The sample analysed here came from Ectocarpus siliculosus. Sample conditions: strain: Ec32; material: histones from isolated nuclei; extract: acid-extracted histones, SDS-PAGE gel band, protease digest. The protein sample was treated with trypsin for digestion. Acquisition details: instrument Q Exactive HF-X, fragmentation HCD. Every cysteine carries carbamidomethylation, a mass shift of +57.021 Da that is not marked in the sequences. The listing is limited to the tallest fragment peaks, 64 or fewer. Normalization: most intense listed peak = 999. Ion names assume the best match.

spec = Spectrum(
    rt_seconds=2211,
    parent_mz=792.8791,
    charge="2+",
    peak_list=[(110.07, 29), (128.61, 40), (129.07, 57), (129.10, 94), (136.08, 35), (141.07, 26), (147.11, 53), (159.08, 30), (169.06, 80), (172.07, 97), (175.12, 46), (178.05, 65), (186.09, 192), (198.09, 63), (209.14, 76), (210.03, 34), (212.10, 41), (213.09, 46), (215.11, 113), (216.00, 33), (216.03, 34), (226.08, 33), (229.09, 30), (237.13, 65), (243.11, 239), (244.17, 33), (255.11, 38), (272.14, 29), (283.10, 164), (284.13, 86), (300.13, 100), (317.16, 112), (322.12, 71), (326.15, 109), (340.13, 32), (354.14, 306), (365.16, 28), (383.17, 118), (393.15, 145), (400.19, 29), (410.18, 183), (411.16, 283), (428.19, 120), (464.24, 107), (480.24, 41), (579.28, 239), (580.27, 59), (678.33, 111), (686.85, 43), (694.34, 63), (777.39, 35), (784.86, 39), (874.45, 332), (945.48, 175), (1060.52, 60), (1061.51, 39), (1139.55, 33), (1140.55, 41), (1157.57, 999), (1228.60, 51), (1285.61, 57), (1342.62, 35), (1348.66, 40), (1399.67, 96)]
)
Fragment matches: int. GA at 129.07 | y1-H2O at 129.10 | y1 at 147.11 | b2-NH3 at 169.06 | int. GGG at 172.07 | b2 at 186.09 | int. PD at 213.09 | a3 at 215.11 | b3-NH3 at 226.08 | b3 at 243.11 | a4 at 272.14 | b4-NH3 at 283.10 | int. APD at 284.13 | b4 at 300.13 | b5-NH3 at 340.13 | a6 at 400.19 | b6-H2O at 410.18 | b6-NH3 at 411.16 | b6 at 428.19 | y4 at 464.24 | int. PDAPV at 480.24 | y11 2+ at 579.28 | y6 at 678.33 | y7 at 777.39 | y8 at 874.45 | y9 at 945.48 | y10 at 1060.52 | y11-H2O at 1139.55 | y11-NH3 at 1140.55 | y11 at 1157.57 | y12 at 1228.60 | y13 at 1285.61 | y14 at 1342.62 | y15 at 1399.67
Top candidate: GQGGGAPDAPVVDTSEK (very high, 99%)
Mods: none
Precursor error: +0.6 ppm
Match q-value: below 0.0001
From protein: 26S proteasome regulatory subunit (Esi_0253_0009, D7FTN9)
Organism: Ectocarpus siliculosus
Residues whose order the peaks leave open: G1-Q2, V12-D13, T14-E16